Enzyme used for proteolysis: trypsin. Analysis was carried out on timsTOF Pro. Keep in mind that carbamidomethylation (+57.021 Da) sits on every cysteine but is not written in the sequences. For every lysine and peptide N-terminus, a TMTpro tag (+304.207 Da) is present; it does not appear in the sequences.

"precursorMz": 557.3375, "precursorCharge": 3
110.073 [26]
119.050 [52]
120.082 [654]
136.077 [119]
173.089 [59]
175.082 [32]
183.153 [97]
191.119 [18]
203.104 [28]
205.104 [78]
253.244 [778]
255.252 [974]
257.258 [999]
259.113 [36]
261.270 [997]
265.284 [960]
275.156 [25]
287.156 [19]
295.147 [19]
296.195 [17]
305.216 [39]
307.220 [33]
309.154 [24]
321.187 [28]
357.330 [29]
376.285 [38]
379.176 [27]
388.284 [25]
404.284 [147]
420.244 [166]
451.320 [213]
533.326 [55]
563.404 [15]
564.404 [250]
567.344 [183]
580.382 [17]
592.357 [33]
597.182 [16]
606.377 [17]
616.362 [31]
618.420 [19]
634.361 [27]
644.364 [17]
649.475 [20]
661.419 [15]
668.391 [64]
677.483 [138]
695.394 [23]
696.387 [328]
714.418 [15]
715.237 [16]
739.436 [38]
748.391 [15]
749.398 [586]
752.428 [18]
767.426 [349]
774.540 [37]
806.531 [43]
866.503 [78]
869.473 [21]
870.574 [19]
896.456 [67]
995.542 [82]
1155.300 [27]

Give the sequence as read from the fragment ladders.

The precursor's neutral mass is 1668.991 Da, given m/z 557.3375 and charge 3+.

Beginning at water plus a proton (19.018), read the y ions from the C-terminus:
y1 451.320: +432.302 = K(+304.21)
y2 564.404: +113.084 = L/I
y3 677.483: +113.079 = L/I
y4 774.540: +97.057 = P
Final y -> MH+: 895.46 = a gap of unknown composition

b ladder as read from the N-terminus, with a proton (1.007) as the base:
b1 420.244: +419.237 = D with the terminal +304.21
b2 533.326: +113.082 = L/I
b4 749.398: +216.072 = a gap, perhaps D + T, or E + S
b5 896.456: +147.058 = F

So far the sequence reads DL[216.072 Da]FPLLK, with masses in place of the unread parts. I and L are not distinguished.

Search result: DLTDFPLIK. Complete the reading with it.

216.072 Da is TD, whose residues add up to 216.075.
Whole peptide: calculated 1668.995 Da, measured 1668.991.

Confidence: 99%
Ions assigned: 451.32 -> y1 | 564.40 -> y2 | 677.48 -> y3 | 774.54 -> y4 | 420.24 -> b1 | 533.33 -> b2 | 749.40 -> b4 | 896.46 -> b5 | 616.36 -> b3-18 | 606.38 -> a3 | 120.08 -> F immonium | 305.22 -> whole tag
Further peaks fit a co-eluting peptide: VYEAVELLK [z=3] - 567.34 -> b2 | 696.39 -> b3 | 767.43 -> b4 | 806.53 -> y4 | 995.54 -> b6